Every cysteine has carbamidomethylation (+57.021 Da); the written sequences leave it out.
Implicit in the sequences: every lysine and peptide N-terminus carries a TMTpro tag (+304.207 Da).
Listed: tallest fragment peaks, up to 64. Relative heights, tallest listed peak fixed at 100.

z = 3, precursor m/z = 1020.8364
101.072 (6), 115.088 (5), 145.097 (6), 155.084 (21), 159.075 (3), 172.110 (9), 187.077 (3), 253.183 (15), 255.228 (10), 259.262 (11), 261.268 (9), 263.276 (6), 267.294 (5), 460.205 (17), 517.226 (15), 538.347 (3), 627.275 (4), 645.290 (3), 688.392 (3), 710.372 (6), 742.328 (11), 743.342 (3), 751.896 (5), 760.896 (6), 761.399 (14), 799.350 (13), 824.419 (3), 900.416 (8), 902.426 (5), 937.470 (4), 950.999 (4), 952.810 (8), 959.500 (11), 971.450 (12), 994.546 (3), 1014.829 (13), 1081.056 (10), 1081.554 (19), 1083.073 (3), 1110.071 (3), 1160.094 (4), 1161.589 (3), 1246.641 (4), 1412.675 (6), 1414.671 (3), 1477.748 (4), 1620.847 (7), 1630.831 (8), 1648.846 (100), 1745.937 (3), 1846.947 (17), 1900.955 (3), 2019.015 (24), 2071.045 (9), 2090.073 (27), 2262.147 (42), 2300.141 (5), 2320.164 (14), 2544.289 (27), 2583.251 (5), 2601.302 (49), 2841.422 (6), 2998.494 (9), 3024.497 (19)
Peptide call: SRVEEPSGTATTQPTATAATGPQGPGTGE
Estimated probability: 90%
Lower-ranked matches: -
PTMs: only the fixed ones
Calculated mass: 3059.4968 Da
Protein match: Forkhead box protein K1 (Foxk1, A0A8C2QML7)
Location: 691-719
Protein's organism: Cricetulus griseus
Fragment ions:
101.072 6 imm(Q)
115.088 5 ?
145.097 6 ?
155.084 21 ?
159.075 3 internal-GT
172.110 9 ?
187.077 3 ?
253.183 15 ?
255.228 10 ?
259.262 11 ?
261.268 9 ?
263.276 6 ?
267.294 5 ?
460.205 17 y5+
517.226 15 y6+
538.347 3 ?
627.275 4 y7-H2O+
645.290 3 y7+
688.392 3 ?
710.372 6 b11++
742.328 11 y8+
743.342 3 ?
751.896 5 b12-H2O++
760.896 6 b12++
761.399 14 ?
799.350 13 y9+
824.419 3 ?
900.416 8 y10+
902.426 5 ?
937.470 4 ?
950.999 4 b16-NH3++
952.810 8 ?
959.500 11 b16++
971.450 12 y11+
994.546 3 ?
1014.829 13 precursor-H2O+++
1081.056 10 b19++
1081.554 19 b19++ isotope
1083.073 3 ?
1110.071 3 ?
1160.094 4 b21++
1161.589 3 ?
1246.641 4 ?
1412.675 6 y16+
1414.671 3 ?
1477.748 4 ?
1620.847 7 a13+
1630.831 8 b13-H2O+
1648.846 100 b13+
1745.937 3 ?
1846.947 17 b15+
1900.955 3 b16-NH3+
2019.015 24 b17+
2071.045 9 ?
2090.073 27 b18+
2262.147 42 b20+
2300.141 5 ?
2320.164 14 ?
2544.289 27 b23+
2583.251 5 ?
2601.302 49 b24+
2841.422 6 ?
2998.494 9 ?
3024.497 19 ?

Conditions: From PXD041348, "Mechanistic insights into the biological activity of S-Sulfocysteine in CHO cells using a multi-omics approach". Species of origin: Cricetulus griseus. The sample: run type: fraction series; strain: CHO-K1 GS; material: cells; extract: tryptic peptides, high pH reversed-phase fraction; fraction: fraction 1. Enzymatic digestion was performed using trypsin. The instrument used was timsTOF Pro.